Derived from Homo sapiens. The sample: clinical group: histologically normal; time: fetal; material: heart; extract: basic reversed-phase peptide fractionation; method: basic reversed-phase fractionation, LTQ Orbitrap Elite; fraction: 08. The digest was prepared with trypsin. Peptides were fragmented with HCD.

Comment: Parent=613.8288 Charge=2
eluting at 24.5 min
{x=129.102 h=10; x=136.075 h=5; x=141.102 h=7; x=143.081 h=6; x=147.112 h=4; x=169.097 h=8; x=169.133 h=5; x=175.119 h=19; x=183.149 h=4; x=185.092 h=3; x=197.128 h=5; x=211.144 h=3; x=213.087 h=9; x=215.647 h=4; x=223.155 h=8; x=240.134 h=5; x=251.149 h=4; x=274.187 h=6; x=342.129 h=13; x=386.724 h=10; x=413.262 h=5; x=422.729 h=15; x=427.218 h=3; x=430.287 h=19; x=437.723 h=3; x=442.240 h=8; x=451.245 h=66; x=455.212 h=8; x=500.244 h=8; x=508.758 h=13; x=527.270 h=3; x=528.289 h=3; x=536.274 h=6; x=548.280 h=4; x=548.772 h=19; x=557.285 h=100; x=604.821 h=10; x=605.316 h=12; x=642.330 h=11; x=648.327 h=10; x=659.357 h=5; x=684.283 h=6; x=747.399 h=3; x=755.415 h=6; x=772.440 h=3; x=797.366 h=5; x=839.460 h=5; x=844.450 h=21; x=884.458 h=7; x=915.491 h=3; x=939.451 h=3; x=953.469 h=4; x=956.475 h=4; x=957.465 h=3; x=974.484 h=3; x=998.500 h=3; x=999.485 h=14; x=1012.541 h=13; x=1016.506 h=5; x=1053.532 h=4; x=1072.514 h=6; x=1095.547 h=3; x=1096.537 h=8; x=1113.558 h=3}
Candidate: IPDEINDRVR
Posterior probability: 0.99
Modifications: none
Theoretical neutral mass: 1225.6415 Da
Intensity explained: 71%
Fragment ions: 175.119 (y1) | 183.149 (a2) | 185.092 (int. PD-28) | 211.144 (b2) | 213.087 (int. PD) | 274.187 (y2) | 342.129 (int. PDE) | 386.724 (y6(2+)) | 413.262 (y3-17) | 427.218 (a4) | 430.287 (y3) | 442.240 (y7-18(2+)) | 451.245 (y7(2+)) | 455.212 (b4) | 500.244 (y8-17(2+)) | 508.758 (y8(2+)) | 528.289 (y4-17) | 548.280 (y9-18(2+)) | 548.772 (y9-17(2+)) | 557.285 (y9(2+)) | 604.821 (precursor-18(2+)) | 605.316 (precursor-17(2+)) | 642.330 (y5-17) | 659.357 (y5) | 684.283 (int. PDEIND) | 755.415 (y6-17) | 772.440 (y6) | 797.366 (b7) | 884.458 (y7-17) | 953.469 (b8) | 998.500 (y8-18) | 999.485 (y8-17) | 1016.506 (y8) | 1095.547 (y9-18) | 1096.537 (y9-17) | 1113.558 (y9)